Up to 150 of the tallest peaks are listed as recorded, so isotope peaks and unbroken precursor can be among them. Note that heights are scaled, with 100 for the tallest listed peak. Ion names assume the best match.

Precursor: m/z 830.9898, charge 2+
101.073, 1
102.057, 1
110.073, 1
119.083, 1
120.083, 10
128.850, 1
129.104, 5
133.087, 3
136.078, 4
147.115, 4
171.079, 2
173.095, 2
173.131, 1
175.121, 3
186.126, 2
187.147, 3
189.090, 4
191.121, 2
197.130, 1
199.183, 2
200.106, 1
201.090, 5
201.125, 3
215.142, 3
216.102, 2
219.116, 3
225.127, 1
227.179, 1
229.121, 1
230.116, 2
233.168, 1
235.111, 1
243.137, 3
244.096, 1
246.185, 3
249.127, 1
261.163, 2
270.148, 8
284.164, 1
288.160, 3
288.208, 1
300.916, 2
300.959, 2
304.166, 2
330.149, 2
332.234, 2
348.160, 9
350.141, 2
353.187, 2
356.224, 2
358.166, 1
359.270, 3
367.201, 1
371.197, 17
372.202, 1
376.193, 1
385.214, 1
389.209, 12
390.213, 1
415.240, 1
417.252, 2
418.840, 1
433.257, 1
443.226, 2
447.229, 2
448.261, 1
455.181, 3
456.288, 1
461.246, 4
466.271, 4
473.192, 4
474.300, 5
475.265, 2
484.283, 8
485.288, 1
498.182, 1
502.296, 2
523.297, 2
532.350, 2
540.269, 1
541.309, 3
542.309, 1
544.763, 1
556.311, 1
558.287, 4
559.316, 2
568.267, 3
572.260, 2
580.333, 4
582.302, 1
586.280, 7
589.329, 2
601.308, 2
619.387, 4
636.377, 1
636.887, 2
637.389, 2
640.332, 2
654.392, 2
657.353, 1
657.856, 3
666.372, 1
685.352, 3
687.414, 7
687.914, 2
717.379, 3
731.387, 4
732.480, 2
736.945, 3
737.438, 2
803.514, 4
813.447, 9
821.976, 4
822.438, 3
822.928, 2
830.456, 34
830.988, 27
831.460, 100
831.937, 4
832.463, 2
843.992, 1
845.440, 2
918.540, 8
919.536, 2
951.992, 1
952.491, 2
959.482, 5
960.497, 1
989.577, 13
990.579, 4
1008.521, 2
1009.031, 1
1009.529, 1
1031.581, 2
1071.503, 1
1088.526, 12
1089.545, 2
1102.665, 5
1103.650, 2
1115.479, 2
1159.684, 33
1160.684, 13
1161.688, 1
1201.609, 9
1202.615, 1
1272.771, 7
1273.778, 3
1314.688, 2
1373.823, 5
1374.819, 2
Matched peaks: 129.104 y1-H2O | 147.115 y1 | 171.079 b2-H2O | 173.131 int. TV-CO | 186.126 int. GK | 187.147 int. TI-CO | 189.090 b2 | 197.130 int. TI-H2O | 201.125 int. TV | 215.142 int. TI | 270.148 b3-H2O | 288.160 b3 | 332.234 y3 | 371.197 b4-H2O | 372.202 b4-H2O iso1 | 389.209 b4 | 390.213 b4 iso1 | 474.300 a5 | 484.283 b5-H2O | 485.288 b5-H2O iso1 | 502.296 b5 | 532.350 y5 | 541.309 b6-H2O | 542.309 b6-H2O iso1 | 559.316 b6 | 619.387 y6 | 636.887 y13++ | 637.389 y13++ iso1 | 654.392 b7-H2O | 687.414 y14++ | 687.914 y14++ iso1 | 736.945 y15++ | 803.514 y8 | 830.988 prec++ | 918.540 y9 | 919.536 y9 iso1 | 989.577 y10 | 990.579 y10 iso1 | 1102.665 y11 | 1159.684 y12 | 1160.684 y12 iso1 | 1161.688 y12 iso2 | 1272.771 y13 | 1273.778 y13 iso1 | 1373.823 y14 | 1374.819 y14 iso1
First choice: STVTIGLADALSSLGKK
Confidence in the match: confident, 99%
Elemental formula: C72H129N19O25 | Precursor error: +14.6 ppm | Explained intensity: 39% | Bond coverage: 12 of 16 | Source protein: Formate--tetrahydrofolate ligase (fhs, A0AAW8RBG7) | Protein positions: 73-89 | Organism: Carnobacterium divergens | Measured neutral mass: 1659.965 Da | Stretches of unproven order: S1-T2, A10-L11, S13-L14, G15-K16

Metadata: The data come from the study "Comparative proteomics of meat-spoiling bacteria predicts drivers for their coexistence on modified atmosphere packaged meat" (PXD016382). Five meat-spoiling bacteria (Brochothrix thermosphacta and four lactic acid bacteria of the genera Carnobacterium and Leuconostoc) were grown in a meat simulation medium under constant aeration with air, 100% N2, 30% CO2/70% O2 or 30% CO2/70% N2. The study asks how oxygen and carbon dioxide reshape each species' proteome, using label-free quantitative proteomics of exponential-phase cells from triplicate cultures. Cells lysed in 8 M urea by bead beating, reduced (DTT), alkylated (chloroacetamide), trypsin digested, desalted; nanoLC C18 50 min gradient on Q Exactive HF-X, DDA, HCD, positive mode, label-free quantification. Experimental condition: material: bacterial cells; medium: meat simulation medium; time: exponential growth phase. The proteins underwent trypsin digestion. Peptides were fragmented with HCD and the spectra were recorded on Q Exactive HF-X.